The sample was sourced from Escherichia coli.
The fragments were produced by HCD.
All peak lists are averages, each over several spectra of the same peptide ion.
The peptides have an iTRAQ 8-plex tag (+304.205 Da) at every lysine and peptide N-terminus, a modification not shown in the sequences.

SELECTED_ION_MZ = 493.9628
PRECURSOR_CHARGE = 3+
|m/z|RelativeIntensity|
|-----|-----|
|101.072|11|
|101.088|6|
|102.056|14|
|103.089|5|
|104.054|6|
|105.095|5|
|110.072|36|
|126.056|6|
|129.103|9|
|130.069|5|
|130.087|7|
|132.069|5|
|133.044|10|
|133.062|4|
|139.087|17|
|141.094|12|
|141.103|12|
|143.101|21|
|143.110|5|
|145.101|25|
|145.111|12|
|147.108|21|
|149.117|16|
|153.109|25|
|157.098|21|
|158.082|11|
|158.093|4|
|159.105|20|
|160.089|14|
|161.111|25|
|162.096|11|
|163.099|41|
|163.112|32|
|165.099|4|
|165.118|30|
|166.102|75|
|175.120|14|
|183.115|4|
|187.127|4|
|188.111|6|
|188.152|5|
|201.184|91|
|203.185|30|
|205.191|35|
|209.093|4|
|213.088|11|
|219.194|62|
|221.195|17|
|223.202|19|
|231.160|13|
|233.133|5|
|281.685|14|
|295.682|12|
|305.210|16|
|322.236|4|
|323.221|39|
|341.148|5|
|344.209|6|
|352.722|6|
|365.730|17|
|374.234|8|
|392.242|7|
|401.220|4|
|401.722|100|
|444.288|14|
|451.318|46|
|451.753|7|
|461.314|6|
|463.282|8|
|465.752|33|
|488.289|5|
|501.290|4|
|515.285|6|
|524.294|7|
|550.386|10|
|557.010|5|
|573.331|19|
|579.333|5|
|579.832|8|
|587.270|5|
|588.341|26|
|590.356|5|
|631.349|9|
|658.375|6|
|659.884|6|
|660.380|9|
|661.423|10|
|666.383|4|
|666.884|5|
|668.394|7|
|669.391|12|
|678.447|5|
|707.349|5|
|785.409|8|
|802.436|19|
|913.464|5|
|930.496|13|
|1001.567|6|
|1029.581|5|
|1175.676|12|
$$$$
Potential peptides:
- REPDQVK, 0.99
Modifications: only the fixed ones
Molecular formula: C50[13C]14H110N18[15N]2O19
Theoretical neutral mass: 1478.8667 Da
Protein: Chorismate synthase (aroC, P12008)
Residues: 60-66
Taxon: Escherichia coli
Order taken from the database: none
Ions assigned:
mz,ion
451.318,y1
550.386,y2
678.447,y3
461.314,b1
231.160,b1(2+)
590.356,b2
295.682,b2(2+)
344.209,b3(2+)
802.436,b4
401.722,b4(2+)
930.496,b5
465.752,b5(2+)
515.285,b6(2+)
661.423,y3-NH3
573.331,b2-NH3
785.409,b4-NH3
913.464,b5-NH3
488.289,parent-NH3(3+)
341.148,int(PDQ)
101.072,imm. Q
102.056,imm. E
305.210,tag ion